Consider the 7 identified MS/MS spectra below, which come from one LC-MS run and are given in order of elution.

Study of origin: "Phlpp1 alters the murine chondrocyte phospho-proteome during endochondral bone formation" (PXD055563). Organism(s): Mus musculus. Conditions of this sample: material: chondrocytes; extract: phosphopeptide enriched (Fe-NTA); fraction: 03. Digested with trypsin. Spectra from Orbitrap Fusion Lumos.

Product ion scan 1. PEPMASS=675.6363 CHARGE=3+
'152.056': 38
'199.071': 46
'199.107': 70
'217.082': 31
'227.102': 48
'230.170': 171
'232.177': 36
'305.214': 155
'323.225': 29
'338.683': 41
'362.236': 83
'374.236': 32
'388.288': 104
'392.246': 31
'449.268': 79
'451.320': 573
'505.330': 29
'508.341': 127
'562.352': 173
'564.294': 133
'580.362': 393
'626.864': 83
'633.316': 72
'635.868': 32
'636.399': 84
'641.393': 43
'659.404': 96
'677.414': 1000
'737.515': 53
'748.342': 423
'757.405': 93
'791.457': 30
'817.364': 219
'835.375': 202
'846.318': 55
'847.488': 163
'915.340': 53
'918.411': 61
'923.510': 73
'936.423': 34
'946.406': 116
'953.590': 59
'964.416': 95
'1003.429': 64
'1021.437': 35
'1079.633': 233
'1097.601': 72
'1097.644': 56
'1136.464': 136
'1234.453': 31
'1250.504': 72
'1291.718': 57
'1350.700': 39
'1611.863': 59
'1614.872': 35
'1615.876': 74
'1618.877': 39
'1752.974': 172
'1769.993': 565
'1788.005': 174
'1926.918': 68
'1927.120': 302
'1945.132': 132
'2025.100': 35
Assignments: y1 +K[TMTpro] (451.32); y2 +E (580.36); y3 +P (677.41); y4 +N (791.46); b1 +[TMTpro]-G (362.24); b2 +S (449.27); b3 +D (564.29); b5 +S[Phospho]D (846.32); b9 (1234.45); y2-H2O (562.35); y3-H2O (659.40); b4-H3PO4 (633.32); b5-H3PO4 (748.34); b6-H3PO4 (835.38); b6-H2O (915.34); b7-H3PO4 (964.42); b8-H3PO4 (1021.44); b9-H3PO4 (1136.46); b10-H3PO4 (1250.50); int SE-H2O (199.07); int PE-CO (199.11); int SE (217.08); int PE (227.10); whole tag (305.21)
Possible identities: {"[TMTpro]-GSDS[Phospho]DSEGDNPEK[TMTpro]": "secure, 99%"}
Modified residues: a TMTpro tag on the N-terminus, phosphorylation on S4 and a TMTpro tag on K13 | Molecular formula: C66[13C]14H128N17[15N]4O37P | Share of listed intensity explained: 51% | Stretches of unproven order: S4-D5, S6-D9

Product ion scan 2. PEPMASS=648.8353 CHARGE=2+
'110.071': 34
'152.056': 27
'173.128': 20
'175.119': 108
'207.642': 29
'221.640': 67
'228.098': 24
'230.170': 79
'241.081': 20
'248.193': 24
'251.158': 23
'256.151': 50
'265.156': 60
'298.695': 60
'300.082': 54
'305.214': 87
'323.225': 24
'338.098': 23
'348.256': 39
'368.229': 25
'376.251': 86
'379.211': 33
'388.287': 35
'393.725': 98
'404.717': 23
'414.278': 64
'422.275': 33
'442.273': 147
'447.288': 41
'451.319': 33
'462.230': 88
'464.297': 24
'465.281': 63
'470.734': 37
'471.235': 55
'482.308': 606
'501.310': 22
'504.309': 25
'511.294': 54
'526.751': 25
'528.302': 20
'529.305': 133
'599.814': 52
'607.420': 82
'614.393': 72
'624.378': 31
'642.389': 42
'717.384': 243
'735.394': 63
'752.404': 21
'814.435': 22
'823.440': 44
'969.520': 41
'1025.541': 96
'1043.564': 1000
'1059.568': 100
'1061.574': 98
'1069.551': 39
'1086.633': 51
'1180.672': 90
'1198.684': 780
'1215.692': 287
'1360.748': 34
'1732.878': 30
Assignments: y1 +R (175.12); y4 +PPL (482.31); b1 +[TMTpro]-A (376.25); b2 +A (447.29); b3 +G (504.31); y3-NH3 (368.23); y4-H2O (464.30); y4-NH3 (465.28); y8-H3PO4 (752.40); y9-H3PO4 (823.44); b6-H3PO4 (717.38); b7-H3PO4 (814.44); a1 (348.26); whole tag (305.21)
Possible identities: {"[TMTpro]-AAGSGS[Phospho]PPLR": "probable, 90%", "[TMTpro]-AAGS[Phospho]GSPPLR": "outside chance, 10%"}
The fragments leave the site open.
Modified residues: a TMTpro tag on the N-terminus and phosphorylation on S6 | Molecular formula: C46[13C]7H91N14[15N]2O19P | Share of listed intensity explained: 24% | Stretches of unproven order: S4-S6, P7-L9

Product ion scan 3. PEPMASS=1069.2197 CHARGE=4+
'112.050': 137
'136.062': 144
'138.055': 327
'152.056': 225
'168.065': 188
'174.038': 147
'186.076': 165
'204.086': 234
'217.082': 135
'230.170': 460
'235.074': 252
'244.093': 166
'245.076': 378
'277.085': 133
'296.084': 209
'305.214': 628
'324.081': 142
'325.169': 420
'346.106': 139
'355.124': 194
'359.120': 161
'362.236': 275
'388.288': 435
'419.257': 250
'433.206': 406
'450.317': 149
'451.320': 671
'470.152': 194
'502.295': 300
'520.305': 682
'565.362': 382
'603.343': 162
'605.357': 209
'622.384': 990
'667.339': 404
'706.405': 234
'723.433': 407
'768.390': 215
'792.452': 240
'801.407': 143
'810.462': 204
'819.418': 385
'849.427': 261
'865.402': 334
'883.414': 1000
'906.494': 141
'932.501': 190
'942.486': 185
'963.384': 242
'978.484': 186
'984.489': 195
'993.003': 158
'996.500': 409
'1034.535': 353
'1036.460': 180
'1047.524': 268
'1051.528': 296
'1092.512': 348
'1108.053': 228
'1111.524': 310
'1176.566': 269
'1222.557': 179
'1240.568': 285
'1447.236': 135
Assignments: y1 +K[TMTpro] (451.32); y2 +N (565.36); y3 +G (622.38); y4 +T (723.43); y14^2+ (1092.51); b1 +[TMTpro]-G (362.24); b2 +G (419.26); b3 +T (520.31); b4 +M[Oxidation] (667.34); b5 +T (768.39); b6 +D (883.41); b7 +L (996.50); b8 +D (1111.52); b9 +E (1240.57); y3-NH3 (605.36); y4-NH3 (706.41); y5-H3PO4 (792.45); y6-H3PO4 (906.49); y12-H3PO4^2+ (942.49); y13-H3PO4^2+ (993.00); y15-H3PO4^2+ (1108.05); b3-H2O (502.30); b4-CH4SO (603.34); b6-CH4SO (819.42); b6-H2O (865.40); b7-CH4SO (932.50); b7-H2O (978.48); b8-CH4SO (1047.52); b9-CH4SO (1176.57); b9-H2O (1222.56); int TD (217.08); int SM[Oxidation] (235.07); int QD (244.09); int DE (245.08); int M[Oxidation]E (277.09); int QDD (359.12); whole tag (305.21)
Possible identities: {"[TMTpro]-GGTM[Oxidation]TDLDEQDDESM[Oxidation]ETTGK[TMTpro]DEDENS[Phospho]TGNK[TMTpro]": "probable, 90%", "[TMTpro]-GGTM[Oxidation]TDLDEQDDESM[Oxidation]ETT[Phospho]GK[TMTpro]DEDENSTGNK[TMTpro]": "outside chance, 5%"}
The fragments leave the site open.
Modified residues: a TMTpro tag on the N-terminus, oxidation on M4, oxidation on M15, a TMTpro tag on K20, phosphorylation on S26 and a TMTpro tag on K30 | Molecular formula: C148[13C]21H273N38[15N]6O77PS2 | Share of listed intensity explained: 66% | Stretches of unproven order: Q10-E16, T17-S26

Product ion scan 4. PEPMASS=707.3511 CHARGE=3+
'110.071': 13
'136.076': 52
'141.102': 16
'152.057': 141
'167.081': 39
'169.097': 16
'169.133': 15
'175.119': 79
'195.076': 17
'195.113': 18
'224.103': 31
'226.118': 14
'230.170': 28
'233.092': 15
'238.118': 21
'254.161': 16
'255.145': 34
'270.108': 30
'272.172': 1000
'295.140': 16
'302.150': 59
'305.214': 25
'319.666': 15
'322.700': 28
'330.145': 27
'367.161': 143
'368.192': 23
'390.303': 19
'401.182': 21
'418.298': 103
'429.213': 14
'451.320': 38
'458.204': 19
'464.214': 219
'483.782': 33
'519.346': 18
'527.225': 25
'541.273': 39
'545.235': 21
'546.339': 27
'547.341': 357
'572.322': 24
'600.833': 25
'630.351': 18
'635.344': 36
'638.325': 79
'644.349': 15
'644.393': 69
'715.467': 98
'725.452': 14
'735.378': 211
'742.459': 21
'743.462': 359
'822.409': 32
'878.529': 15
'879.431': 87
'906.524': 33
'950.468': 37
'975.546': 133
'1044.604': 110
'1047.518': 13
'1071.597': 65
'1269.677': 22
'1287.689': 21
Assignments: y1 +R (175.12); y2 +P (272.17); y5 +PGD (541.27); y6 +P (638.33); y6^2+ (319.67); y7 +P (735.38); y7^2+ (368.19); y8 +S (822.41); y9 +G (879.43); y10 +A (950.47); y11 +P (1047.52); b1 +[TMTpro]-L (418.30); b2 +E (547.34); b3 +P (644.39); b4 +V (743.46); b5 +Y (906.52); y2-H2O (254.16); y2-NH3 (255.15); b4-H2O (725.45); b6-H3PO4 (975.55); b10-H3PO4 (1287.69); a1 (390.30); a2 (519.35); a4 (715.47); a5 (878.53); int PA-CO (141.10); int PA (169.10); int PP (195.11); int PAG (226.12); int PGD (270.11); int PPGD (367.16); int PPPGD (464.21); imm Y (136.08); whole tag (305.21)
Possible identities: {"[TMTpro]-LEPVYS[Phospho]PAGSPPPGDPR": "secure, 99%"}
Modified residues: a TMTpro tag on the N-terminus and phosphorylation on S6 | Molecular formula: C86[13C]7H144N21[15N]2O31P | Share of listed intensity explained: 78% | Stretches of unproven order: P13-D15

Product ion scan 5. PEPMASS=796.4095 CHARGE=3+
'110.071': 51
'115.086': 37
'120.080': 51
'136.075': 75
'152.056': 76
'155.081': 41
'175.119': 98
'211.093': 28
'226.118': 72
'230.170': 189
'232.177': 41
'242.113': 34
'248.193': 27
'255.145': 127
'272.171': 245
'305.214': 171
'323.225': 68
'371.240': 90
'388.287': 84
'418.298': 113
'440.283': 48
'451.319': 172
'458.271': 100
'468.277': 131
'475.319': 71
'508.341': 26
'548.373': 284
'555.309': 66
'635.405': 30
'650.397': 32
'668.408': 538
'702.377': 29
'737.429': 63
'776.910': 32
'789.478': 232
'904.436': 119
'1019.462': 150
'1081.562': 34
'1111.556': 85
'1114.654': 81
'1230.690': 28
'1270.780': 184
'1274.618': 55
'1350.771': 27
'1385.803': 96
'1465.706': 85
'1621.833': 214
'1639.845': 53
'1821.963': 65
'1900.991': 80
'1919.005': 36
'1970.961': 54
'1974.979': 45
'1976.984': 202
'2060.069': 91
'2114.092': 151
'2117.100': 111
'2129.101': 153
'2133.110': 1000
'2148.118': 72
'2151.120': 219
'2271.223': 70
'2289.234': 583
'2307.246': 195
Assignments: y1 +R (175.12); y2 +P (272.17); y3 +V (371.24); y4 +S (458.27); y6 +PL (668.41); b1 +[TMTpro]-Y (468.28); b2 +S (555.31); b3 +F (702.38); b5 +SD (904.44); b6 +D (1019.46); b8^2+ +TK[TMTpro] (776.91); y2-NH3 (255.15); y6-H2O (650.40); y7-H3PO4 (737.43); y9-H3PO4 (1270.78); y10-H3PO4 (1385.80); y14-H3PO4 (1821.96); b9-H3PO4 (1621.83); b12-H3PO4 (1919.01); a1 (440.28); imm F (120.08); imm Y (136.08); whole tag (305.21)
Possible identities: {"[TMTpro]-YSFSDDTK[TMTpro]S[Phospho]PLSVPR": "secure, 99%"}
Modified residues: a TMTpro tag on the N-terminus, a TMTpro tag on K8 and phosphorylation on S9 | Molecular formula: C91[13C]14H166N21[15N]4O35P | Share of listed intensity explained: 35% | Stretches of unproven order: S4-D5, T7-K8, P10-L11

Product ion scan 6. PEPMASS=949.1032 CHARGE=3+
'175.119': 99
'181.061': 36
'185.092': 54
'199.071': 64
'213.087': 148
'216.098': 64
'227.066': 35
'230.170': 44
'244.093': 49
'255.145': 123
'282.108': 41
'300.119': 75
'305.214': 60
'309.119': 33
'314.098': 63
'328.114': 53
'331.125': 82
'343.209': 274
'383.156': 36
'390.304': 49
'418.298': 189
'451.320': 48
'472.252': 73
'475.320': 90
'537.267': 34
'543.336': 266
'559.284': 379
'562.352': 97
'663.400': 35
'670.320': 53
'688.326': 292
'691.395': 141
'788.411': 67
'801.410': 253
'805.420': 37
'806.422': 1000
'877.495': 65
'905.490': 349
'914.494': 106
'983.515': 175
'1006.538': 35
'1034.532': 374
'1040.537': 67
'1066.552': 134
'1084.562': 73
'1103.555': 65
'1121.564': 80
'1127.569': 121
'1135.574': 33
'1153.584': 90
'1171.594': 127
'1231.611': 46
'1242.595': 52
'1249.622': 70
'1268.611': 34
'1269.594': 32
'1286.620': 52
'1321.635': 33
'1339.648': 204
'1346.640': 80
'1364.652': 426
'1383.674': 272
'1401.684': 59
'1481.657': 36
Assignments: y1 +R (175.12); y3 +AP (343.21); y4 +E (472.25); y5 +S (559.28); y6 +E (688.33); y7 +L (801.41); y8 +L (914.49); y13 (1481.66); b1 +[TMTpro]-L (418.30); b2 +G (475.32); b3 +S (562.35); b4 +E (691.40); b5 +D (806.42); b6 +V (905.49); b7 +E (1034.53); b8 +S (1121.56); b9 +Q (1249.62); b10 +D (1364.65); y2-NH3 (255.15); y6-H2O (670.32); y9-H3PO4 (983.52); y10-H3PO4 (1084.56); y11-H3PO4 (1171.59); y12-H3PO4 (1286.62); y13-H3PO4 (1383.67); b5-H2O (788.41); b8-H2O (1103.56); b9-H2O (1231.61); b10-H2O (1346.64); a1 (390.30); a4 (663.40); a6 (877.50); a7 (1006.54); int DP-CO (185.09); int DP (213.09); int SQ (216.10); int QD (244.09); int PDS-H2O (282.11); int PDS (300.12); int DPD (328.11); int SQD (331.13); whole tag (305.21)
Possible identities: {"[TMTpro]-LGSEDVESQDPDSTS[Phospho]LLESEAPR": "probable, 95%"}
Modified residues: a TMTpro tag on the N-terminus and phosphorylation on S15 | Molecular formula: C108[13C]7H187N28[15N]2O51P | Share of listed intensity explained: 80% | Stretches of unproven order: P11-S15, A21-P22

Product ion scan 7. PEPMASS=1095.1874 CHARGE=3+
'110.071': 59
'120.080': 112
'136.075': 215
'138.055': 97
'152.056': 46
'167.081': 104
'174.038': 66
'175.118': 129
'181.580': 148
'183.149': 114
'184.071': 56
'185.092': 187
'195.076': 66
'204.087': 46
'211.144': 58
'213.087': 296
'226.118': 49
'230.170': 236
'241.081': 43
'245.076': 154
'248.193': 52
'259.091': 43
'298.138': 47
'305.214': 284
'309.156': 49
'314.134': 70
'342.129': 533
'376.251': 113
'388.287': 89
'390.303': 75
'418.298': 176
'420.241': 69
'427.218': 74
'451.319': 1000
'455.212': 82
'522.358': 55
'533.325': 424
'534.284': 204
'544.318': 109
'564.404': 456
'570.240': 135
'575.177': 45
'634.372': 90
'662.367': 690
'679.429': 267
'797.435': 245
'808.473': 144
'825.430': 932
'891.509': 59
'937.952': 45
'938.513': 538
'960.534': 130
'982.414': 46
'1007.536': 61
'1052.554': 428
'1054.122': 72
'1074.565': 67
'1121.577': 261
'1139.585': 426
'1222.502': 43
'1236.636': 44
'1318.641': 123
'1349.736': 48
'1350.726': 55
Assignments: y1 +K[TMTpro] (451.32); y2 +I (564.40); y3 +D (679.43); y4 +E (808.47); b1 +[TMTpro]-L (418.30); b2 +D (533.33); b3 +E (662.37); b4 +Y (825.43); b5 +L (938.51); b6 +N (1052.55); b7 +S (1139.59); b8 +P (1236.64); b9 +L (1349.74); y5-CH4SO (891.51); b7-H2O (1121.58); a1 (390.30); a3 (634.37); a4 (797.44); int SP-H2O (167.08); int PL-CO (183.15); int SP (185.09); int PL (211.14); int PD (213.09); int DE (245.08); int PDE (342.13); int LPDE (455.21); int PDEID (570.24); imm Y (136.08); whole tag (305.21)
Possible identities: {"[TMTpro]-LDEYLNSPLPDEIDENS[Phospho]M[Oxidation]EDIK[TMTpro]": "secure, 99%"}
Modified residues: a TMTpro tag on the N-terminus, phosphorylation on S17, oxidation on M18 and a TMTpro tag on K22 | Molecular formula: C126[13C]14H222N27[15N]4O54PS | Share of listed intensity explained: 75% | Stretches of unproven order: P10-M18